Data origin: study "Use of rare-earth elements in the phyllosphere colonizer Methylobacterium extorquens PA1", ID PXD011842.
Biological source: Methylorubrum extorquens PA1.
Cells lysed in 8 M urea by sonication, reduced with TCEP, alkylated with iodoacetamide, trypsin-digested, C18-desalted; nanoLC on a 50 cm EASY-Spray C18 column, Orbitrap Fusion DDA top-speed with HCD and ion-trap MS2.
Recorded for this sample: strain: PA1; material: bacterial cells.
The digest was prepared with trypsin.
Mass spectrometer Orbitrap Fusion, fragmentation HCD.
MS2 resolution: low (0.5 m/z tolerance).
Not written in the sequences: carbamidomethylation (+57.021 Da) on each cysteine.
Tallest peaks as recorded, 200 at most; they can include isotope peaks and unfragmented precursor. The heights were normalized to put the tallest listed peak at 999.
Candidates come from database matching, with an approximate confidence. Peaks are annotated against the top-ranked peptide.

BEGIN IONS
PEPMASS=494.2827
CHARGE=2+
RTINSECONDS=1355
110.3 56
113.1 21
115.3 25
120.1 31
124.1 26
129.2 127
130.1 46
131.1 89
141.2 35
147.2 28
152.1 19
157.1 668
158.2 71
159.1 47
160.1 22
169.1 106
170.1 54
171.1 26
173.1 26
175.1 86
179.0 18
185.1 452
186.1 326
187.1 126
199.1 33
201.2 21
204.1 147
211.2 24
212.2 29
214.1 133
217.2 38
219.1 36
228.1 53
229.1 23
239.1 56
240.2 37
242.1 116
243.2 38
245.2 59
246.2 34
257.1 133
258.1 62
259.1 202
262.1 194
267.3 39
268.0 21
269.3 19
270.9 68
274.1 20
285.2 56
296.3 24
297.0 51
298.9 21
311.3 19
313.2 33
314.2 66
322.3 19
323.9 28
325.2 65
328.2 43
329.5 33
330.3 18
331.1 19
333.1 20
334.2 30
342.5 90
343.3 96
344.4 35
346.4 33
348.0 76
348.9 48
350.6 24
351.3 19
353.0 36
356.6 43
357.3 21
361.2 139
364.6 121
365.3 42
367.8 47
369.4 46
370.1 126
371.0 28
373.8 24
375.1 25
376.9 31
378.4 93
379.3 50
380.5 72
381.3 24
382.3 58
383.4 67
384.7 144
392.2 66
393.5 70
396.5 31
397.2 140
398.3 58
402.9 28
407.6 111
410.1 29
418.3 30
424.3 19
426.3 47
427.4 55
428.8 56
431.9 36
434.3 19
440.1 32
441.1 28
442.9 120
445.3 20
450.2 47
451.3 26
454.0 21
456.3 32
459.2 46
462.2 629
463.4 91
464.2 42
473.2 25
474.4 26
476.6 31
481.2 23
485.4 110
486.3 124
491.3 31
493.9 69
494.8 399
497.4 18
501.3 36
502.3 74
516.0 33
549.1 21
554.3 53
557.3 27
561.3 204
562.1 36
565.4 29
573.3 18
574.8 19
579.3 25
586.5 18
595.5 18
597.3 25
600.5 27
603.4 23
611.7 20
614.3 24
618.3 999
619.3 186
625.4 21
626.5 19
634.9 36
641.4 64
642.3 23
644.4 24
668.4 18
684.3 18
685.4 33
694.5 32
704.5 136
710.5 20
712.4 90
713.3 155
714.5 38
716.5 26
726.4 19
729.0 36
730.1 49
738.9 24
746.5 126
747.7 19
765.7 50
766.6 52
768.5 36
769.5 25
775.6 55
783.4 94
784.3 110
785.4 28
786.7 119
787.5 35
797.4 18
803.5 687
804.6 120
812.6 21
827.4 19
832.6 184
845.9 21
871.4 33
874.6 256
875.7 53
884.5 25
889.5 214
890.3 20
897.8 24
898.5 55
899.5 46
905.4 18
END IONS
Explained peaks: 175.1 is y1+ +R, 262.1 is y2+ +S, 361.2 is y3+ +V, 462.2 is y4+ +T, 561.3 is y5+ +V, 618.3 is y6+ +G, 746.5 is y7+ +Q, 803.5 is y8+ +G, 185.1 is b2+ +LA, 242.1 is b3+ +G, 370.1 is b4+ +Q, 157.1 is a2+, 214.1 is a3+, 485.4 is precursor-H2O++, 371.0 is b4+ isotope, 463.4 is y4+ isotope, 619.3 is y6+ isotope, 747.7 is y7+ isotope, 804.6 is y8+ isotope
Match: LAGQGVTVSR (99%)
Share of listed intensity explained: 35% | Bond coverage: 8 of 9 | Organism: Methylorubrum extorquens | Measured neutral mass: 986.551 Da | Stretches of unproven order: L1-A2